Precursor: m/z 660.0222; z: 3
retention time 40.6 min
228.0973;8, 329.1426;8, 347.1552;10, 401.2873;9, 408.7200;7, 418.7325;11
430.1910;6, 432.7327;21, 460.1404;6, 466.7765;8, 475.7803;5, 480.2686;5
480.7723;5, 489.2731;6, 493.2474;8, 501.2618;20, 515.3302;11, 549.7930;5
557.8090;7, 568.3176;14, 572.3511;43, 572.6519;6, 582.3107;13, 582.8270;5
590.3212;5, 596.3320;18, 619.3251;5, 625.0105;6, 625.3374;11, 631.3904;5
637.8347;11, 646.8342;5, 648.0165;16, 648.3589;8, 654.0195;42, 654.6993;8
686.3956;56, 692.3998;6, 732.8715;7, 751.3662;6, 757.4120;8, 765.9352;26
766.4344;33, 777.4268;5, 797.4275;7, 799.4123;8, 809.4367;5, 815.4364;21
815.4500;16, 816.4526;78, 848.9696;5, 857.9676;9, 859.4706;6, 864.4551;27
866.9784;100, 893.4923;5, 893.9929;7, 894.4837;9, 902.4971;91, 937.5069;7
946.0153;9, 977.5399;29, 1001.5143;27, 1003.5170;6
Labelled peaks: 866.9784: y14++; 902.4971: y15++; 816.4526: y13++; 686.3956: y6; 572.3511: y5; 654.0195: parent-H2O+++; 766.4344: y12++ isotope; 977.5399: b9; 1001.5143: y8; 864.4551: b8; 765.9352: y12++; 815.4364: y7; 432.7327: b8++; 501.2618: y8++; 582.3107: b10++; 515.3302: y4; 637.8347: b11-H2O++; 347.1552: b4; 946.0153: y16++; 401.2873: y3; 857.9676: y14-H2O++; 228.0973: b3-H2O; 329.1426: b4-H2O; 757.4120: y12-NH3++; 937.5069: y16-NH3++; 557.8090: y9++; 893.9929: y15-NH3++; 797.4275: y7-H2O; 430.1910: b5-H2O; 489.2731: b9++; 751.3662: b7; 692.3998: y11++; 893.4923: y15-H2O++; 646.8342: b11++; 480.7723: b9-H2O++ isotope; 480.2686: b9-H2O++
Peptide call: SSATTFRLLWENGNLLR
P(correct): 99%
Molecular formula: C88H140N26O26
Calculated mass: 1977.0432 Da
Explained intensity: 78%
Bond coverage: 14 of 16
Organism: Mus musculus
Precursor neutral mass: 1977.045 Da
Order not shown by the fragments: L15-R17

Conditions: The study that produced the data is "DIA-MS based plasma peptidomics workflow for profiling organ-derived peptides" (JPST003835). Species: Mus musculus. Sample conditions: material: plasma; extract: endogenous peptide extract. No protease step here; the peptides were measured undigested. Measurements were performed with timsTOF HT as the instrument.